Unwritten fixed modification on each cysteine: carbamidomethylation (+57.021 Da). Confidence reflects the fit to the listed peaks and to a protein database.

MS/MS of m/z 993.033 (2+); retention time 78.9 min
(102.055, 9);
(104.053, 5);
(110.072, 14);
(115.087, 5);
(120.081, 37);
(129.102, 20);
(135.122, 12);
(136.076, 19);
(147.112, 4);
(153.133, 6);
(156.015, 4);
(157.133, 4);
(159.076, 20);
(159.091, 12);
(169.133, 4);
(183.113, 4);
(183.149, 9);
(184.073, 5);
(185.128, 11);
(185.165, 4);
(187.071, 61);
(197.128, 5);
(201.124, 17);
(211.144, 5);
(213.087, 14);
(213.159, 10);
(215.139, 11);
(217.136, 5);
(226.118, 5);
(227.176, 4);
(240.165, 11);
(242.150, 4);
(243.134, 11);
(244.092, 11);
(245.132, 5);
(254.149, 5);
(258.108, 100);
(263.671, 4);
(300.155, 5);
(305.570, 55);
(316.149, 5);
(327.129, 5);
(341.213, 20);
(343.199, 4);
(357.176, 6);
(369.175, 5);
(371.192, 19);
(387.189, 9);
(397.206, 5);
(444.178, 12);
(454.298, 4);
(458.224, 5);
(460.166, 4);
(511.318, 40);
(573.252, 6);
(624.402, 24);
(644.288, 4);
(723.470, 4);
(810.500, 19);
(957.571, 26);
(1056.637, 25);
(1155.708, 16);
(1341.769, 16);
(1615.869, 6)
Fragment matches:
  153.133 y1 +K[Label:13C(6)]
  240.165 y2 +S
  341.213 y3 +T
  454.298 y4 +L
  511.318 y5 +G
  624.402 y6 +L
  723.470 y7 +V
  810.500 y8 +S
  957.571 y9 +F
  1056.637 y10 +V
  1155.708 y11 +V
  1341.769 y13 +GE
  187.071 b2 +DA
  258.108 b3 +A
  371.192 b4 +L
  458.224 b5 +S
  573.252 b6 +D
  644.288 b7 +A
  135.122 y1-H2O
  159.076 a2
  343.199 a4
  157.133 int(AL-CO)
  183.113 int(LS-H2O)
  185.128 int(AL)
  185.165 int(VL-CO)
  197.128 int(LT-H2O)
  201.124 int(LS)
  213.159 int(VL)
  215.139 int(LT)
  244.092 int(DAG)
  316.149 int(LSD)
  357.176 int(AGEV)
  387.189 int(ALSD)
  102.055 imm E
  120.081 imm F
Possible peptides: {"DAALSDAGEVVFSVLGLTSK[Label:13C(6)]": "firm"}
PTMs: a heavy SILAC label on K20
Elemental formula: C81[13C]6H143N21O31
Monoisotopic mass: 1984.0460 Da
Share of listed intensity explained: 69%
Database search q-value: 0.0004
Species: Mus musculus
Order not shown by the fragments: D1-A2, G8-E9

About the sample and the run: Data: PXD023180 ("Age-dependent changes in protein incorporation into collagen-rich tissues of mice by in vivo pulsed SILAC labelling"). Origin (species): Mus musculus. Experimental condition: treatment: pulsed SILAC heavy lysine diet. Cleaved with trypsin. Fragmentation type: HCD.